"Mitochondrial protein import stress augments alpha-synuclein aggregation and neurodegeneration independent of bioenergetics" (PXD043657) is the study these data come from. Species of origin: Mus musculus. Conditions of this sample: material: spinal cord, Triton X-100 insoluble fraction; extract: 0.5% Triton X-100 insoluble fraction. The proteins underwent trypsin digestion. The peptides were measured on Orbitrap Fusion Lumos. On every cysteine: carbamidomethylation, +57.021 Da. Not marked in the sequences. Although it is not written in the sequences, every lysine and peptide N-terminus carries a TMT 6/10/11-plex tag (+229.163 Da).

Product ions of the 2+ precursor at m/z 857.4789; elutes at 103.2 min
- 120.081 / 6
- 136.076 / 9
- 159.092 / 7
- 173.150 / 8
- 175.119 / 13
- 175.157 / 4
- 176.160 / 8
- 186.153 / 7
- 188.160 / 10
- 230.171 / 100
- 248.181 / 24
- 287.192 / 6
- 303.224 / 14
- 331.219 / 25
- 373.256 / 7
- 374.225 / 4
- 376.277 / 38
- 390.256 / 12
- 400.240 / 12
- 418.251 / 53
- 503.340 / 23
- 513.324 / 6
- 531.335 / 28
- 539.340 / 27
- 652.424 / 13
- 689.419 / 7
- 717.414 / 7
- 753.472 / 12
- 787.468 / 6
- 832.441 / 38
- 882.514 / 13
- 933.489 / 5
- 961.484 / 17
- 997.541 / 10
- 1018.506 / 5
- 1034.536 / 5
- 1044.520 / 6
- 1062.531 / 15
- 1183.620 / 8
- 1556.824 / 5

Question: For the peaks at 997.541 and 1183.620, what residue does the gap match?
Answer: Difference 186.079, in line with tryptophan (W) (residue mass 186.079).

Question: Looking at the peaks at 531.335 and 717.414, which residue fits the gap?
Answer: The interval measures 186.079 and matches tryptophan (W), residue mass 186.079.

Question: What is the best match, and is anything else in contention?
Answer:
* TSIWDETLYK | 0.99

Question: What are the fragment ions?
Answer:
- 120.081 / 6 [n/a]
- 136.076 / 9 [Imm-Y]
- 159.092 / 7 [Imm-W]
- 173.150 / 8 [n/a]
- 175.119 / 13 [n/a]
- 175.157 / 4 [n/a]
- 176.160 / 8 [n/a]
- 186.153 / 7 [n/a]
- 188.160 / 10 [n/a]
- 230.171 / 100 [whole tag]
- 248.181 / 24 [n/a]
- 287.192 / 6 [n/a]
- 303.224 / 14 [a1]
- 331.219 / 25 [b1]
- 373.256 / 7 [n/a]
- 374.225 / 4 [n/a]
- 376.277 / 38 [y1]
- 390.256 / 12 [a2]
- 400.240 / 12 [b2-H2O]
- 418.251 / 53 [b2]
- 503.340 / 23 [a3]
- 513.324 / 6 [b3-H2O]
- 531.335 / 28 [b3]
- 539.340 / 27 [y2]
- 652.424 / 13 [y3]
- 689.419 / 7 [a4]
- 717.414 / 7 [b4]
- 753.472 / 12 [y4]
- 787.468 / 6 [n/a]
- 832.441 / 38 [b5]
- 882.514 / 13 [y5]
- 933.489 / 5 [a6]
- 961.484 / 17 [b6]
- 997.541 / 10 [y6]
- 1018.506 / 5 [n/a]
- 1034.536 / 5 [a7]
- 1044.520 / 6 [b7-H2O]
- 1062.531 / 15 [b7]
- 1183.620 / 8 [y7]
- 1556.824 / 5 [n/a]

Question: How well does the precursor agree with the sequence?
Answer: The error is +2.4 ppm relative to the theoretical m/z of 857.4768.

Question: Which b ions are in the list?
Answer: b1, b2, b3, b4, b5, b6 and b7.

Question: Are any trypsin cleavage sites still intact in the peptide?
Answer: No, none.

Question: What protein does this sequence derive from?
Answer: Ras-related GTP-binding protein A (Rraga, Q80X95), residues 162 to 171; number of other genes with the same peptide: 1.